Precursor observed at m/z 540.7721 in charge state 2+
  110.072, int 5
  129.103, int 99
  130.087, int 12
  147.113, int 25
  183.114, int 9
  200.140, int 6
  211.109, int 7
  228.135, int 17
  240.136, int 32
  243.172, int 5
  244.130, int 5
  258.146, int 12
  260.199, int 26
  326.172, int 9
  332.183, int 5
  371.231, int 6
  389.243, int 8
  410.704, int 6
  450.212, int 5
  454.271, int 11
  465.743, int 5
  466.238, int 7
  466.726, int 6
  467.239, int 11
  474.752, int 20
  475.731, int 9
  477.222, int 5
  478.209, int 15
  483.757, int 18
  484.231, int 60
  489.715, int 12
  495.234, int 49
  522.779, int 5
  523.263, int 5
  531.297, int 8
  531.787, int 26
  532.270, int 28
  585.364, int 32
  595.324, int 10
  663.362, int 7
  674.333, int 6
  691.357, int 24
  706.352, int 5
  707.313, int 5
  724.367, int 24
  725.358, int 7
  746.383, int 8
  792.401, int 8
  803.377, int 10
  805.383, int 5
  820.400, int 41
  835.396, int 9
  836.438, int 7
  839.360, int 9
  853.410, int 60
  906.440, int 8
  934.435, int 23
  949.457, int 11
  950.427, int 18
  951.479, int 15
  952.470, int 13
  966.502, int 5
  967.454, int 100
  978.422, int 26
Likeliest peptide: INEERYEK
Posterior probability: 99%
Mods: none; Molecular formula: C46H73N13O17; Precursor error: +4.5 ppm; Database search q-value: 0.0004; Termini: one end was not made by the enzyme
Ion assignments: y1-H2O at 129.103; y1-NH3 at 130.087; y1 at 147.113; a2 at 200.140; b2-NH3 at 211.109; b2 at 228.135; y2-H2O at 258.146; y7^2 at 484.231; y4 at 595.324; y5-H2O at 706.352; y5 at 724.367; b6 at 805.383; y6-H2O at 835.396; y6 at 853.410; a7 at 906.440; b7 at 934.435; y7-NH3 at 950.427; y7 at 967.454

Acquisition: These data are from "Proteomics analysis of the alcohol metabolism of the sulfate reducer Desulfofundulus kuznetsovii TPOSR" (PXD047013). Organism(s): Desulfofundulus sp. TPOSR. Experimental condition: strain: TPOSR (DSM 110707); genome: GCF_011393055.1; material: cells; time: mid-exponential phase. Proteolysis: trypsin. Fragmentation was carried out by HCD, with Orbitrap Exploris 480 as the instrument.